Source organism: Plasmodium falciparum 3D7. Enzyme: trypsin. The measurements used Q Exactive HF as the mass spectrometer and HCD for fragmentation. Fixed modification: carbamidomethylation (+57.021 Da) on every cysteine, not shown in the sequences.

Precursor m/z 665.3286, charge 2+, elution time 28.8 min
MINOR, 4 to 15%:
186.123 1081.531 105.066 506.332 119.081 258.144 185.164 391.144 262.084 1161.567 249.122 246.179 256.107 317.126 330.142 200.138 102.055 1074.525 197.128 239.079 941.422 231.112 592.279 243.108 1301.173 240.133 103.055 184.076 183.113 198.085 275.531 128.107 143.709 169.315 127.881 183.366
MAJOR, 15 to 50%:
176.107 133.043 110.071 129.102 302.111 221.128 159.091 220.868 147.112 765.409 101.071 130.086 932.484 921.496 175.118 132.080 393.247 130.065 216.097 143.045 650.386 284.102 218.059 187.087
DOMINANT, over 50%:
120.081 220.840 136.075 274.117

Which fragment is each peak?
120.08 immonium F, 133.04 immonium C(cam), 129.10 y1-H2O, 221.13 a2, 147.11 y1, 765.41 y7, 130.09 y1-NH3, 921.50 y9, 393.25 y3, 650.39 y6, 1081.53 y10, 506.33 y4, 258.14 GSL internal, 391.14 b3-H2O, 249.12 b2, 246.18 y2, 317.13 CGV internal, 231.11 b2-H2O, 240.13 GSL-H2O internal

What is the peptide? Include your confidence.
FTCGVDGSLFVK
How sure: high

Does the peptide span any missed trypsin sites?
No missed sites.